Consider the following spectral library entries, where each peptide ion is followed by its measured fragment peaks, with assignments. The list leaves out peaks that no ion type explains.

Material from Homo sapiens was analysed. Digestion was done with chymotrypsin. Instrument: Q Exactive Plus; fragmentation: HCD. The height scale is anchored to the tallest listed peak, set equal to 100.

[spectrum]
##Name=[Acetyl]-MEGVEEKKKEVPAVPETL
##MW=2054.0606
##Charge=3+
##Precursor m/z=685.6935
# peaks
1329.67 = 7 b(11)
962.48 = 6 b(17)²⁺
953.48 = 6 b(17)-H2O²⁺
911.97 = 26 b(16)²⁺
798.92 = 100 b(14)²⁺
789.91 = 5 b(14)-H2O²⁺
749.38 = 17 b(13)²⁺
665.34 = 10 b(11)²⁺
459.24 = 34 y(4)
459.19 = 8 b(4)
441.23 = 30 y(4)-H2O
360.12 = 26 b(3)
328.15 = 22 int(PET)
310.14 = 10 int(PET-H2O)
303.10 = 6 b(2)
268.16 = 10 int(VPA)
233.15 = 37 y(2)
229.12 = 5 int(VE)
227.10 = 38 int(PE)
215.14 = 10 y(2)-H2O
201.12 = 6 int(VE-CO)
199.11 = 14 int(PE-CO)
174.06 = 12 b(1)
169.10 = 17 int(PA)
146.06 = 9 a(1)
141.10 = 6 int(PA-CO)
132.10 = 30 y(1)
104.05 = 9 M immonium
102.06 = 11 E immonium
Certainty: confident

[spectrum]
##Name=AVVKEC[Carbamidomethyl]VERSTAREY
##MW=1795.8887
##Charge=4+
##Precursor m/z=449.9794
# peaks
814.40 = 3 y(13)²⁺ iso1
813.90 = 3 y(13)²⁺
764.36 = 46 y(12)²⁺
755.85 = 5 y(12)-NH3²⁺
726.34 = 3 y(6)
700.32 = 100 y(11)²⁺
691.31 = 8 y(11)-H2O²⁺
635.80 = 25 y(10)²⁺
555.78 = 6 y(9)²⁺
542.93 = 30 y(13)³⁺
509.91 = 36 y(12)³⁺
506.24 = 6 y(8)²⁺
441.72 = 5 y(7)²⁺
228.17 = 6 int(VK)
182.08 = 4 y(1)
171.11 = 21 b(2)
143.12 = 64 a(2)
136.08 = 6 Y immonium
102.06 = 3 E immonium
Certainty: confident

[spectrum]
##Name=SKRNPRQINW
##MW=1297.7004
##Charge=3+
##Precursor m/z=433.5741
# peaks
609.35 = 1 int(PRQIN)
547.81 = 100 b(9)²⁺
539.30 = 13 b(9)-NH3²⁺
490.79 = 20 b(8)²⁺
486.28 = 3 b(4)
482.28 = 4 b(8)-NH3²⁺
464.24 = 3 y(7)²⁺
427.90 = 6 p-NH3³⁺
425.73 = 3 b(7)-NH3²⁺
370.22 = 7 b(6)²⁺
361.71 = 2 b(6)-NH3²⁺
319.14 = 2 y(2)
302.11 = 4 y(2)-NH3
205.10 = 13 y(1)
187.09 = 4 y(1)-H2O
159.09 = 71 W immonium
101.07 = 3 Q immonium
Certainty: confident

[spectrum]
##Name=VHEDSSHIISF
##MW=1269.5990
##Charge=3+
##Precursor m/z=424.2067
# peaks
905.41 = 2 b(8)
792.32 = 10 b(7)
774.32 = 3 b(7)-H2O
764.33 = 3 a(7)
655.27 = 5 b(6)
637.26 = 4 b(6)-H2O
544.26 = 3 b(10)-H2O²⁺
453.21 = 13 b(8)²⁺
396.67 = 34 b(7)²⁺
387.66 = 5 b(7)-H2O²⁺
253.12 = 6 y(2)
237.13 = 10 b(2)
201.12 = 2 int(IS)
166.09 = 63 y(1)
120.08 = 100 F immonium
110.07 = 20 H immonium
Certainty: confident